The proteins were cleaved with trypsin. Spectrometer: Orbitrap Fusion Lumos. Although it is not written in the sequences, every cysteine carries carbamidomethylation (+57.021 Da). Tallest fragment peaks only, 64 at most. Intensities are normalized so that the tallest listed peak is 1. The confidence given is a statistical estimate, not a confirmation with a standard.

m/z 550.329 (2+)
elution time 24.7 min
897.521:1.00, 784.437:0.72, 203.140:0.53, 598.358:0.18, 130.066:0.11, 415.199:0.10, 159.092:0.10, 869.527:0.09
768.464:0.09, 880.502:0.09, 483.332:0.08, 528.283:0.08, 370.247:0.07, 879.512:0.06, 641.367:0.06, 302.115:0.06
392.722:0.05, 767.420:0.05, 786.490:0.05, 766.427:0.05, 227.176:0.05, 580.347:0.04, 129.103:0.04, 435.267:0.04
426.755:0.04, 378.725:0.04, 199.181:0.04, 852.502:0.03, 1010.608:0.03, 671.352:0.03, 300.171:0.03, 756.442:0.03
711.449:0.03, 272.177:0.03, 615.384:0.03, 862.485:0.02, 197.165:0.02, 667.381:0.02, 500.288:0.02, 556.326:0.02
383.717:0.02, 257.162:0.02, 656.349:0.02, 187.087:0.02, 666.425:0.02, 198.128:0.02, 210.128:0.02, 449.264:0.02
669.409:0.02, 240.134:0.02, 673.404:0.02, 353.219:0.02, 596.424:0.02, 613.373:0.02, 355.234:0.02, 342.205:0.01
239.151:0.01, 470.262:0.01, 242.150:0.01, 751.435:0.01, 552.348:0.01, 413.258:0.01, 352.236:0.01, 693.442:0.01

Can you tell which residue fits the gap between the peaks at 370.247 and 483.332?
The gap is 113.085, which matches leucine or isoleucine (L/I), residue mass 113.084.

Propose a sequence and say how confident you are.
{"KQLLDWLLA": "99%"}

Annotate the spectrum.
m/z 203.140: y2
m/z 257.162: b2
m/z 370.247: b3
m/z 483.332: b4
m/z 598.358: b5
m/z 784.437: b6
m/z 392.722: b6^2
m/z 897.521: b7
m/z 449.264: b7^2
m/z 1010.608: b8
m/z 239.151: b2-18
m/z 240.134: b2-17
m/z 352.236: b3-18
m/z 353.219: b3-17
m/z 580.347: b5-18
m/z 766.427: b6-18
m/z 383.717: b6-18^2
m/z 879.512: b7-18
m/z 880.502: b7-17
m/z 756.442: a6
m/z 869.527: a7
m/z 199.181: internal LL-28
m/z 227.176: internal LL
m/z 242.150: internal QL
m/z 272.177: internal WL-28
m/z 300.171: internal WL
m/z 302.115: internal DW
m/z 342.205: internal LLD
m/z 355.234: internal QLL
m/z 413.258: internal WLL
m/z 415.199: internal LDW
m/z 470.262: internal QLLD
m/z 528.283: internal LLDW
m/z 159.092: W immonium

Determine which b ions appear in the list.
b2, b3, b4, b5, b6, b7 and b8.

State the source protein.
A-kinase anchor protein 4 (AKAP4, Q5JQC9), residues 844 to 852.

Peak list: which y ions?
y2.